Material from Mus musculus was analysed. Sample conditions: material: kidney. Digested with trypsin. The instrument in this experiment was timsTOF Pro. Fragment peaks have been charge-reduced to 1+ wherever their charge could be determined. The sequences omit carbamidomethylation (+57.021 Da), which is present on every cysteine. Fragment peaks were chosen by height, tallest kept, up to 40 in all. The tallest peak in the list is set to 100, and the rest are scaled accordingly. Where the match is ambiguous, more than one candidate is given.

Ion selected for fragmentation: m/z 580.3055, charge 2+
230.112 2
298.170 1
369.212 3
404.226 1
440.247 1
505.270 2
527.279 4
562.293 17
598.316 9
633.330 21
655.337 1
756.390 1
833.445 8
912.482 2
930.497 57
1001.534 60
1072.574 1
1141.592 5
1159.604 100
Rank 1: SAAPK[Lactyl]AGTATGR
Assignment confidence: probable
Modifications: lactylation on K5
Precursor mass error: -2.5 ppm
Cleavages seen: 8 of 11
Organism: Mus musculus
Neutral mass: 1158.596 Da
Peptide ends: one end was not made by the enzyme
Residues the ladder does not order: A9-R12
Peak annotations: b3 at 230.112 | int. APK[Lactyl] at 369.212 | y4 at 404.226 | int. AAPK[Lactyl] at 440.247 | y5 at 505.270 | b5 at 527.279 | y6 at 562.293 | b6 at 598.316 | y7 at 633.330 | b7 at 655.337 | b8 at 756.390 | y8 at 833.445 | y9-H2O at 912.482 | y9 at 930.497 | y10 at 1001.534 | y11 at 1072.574 | precursor at 1159.604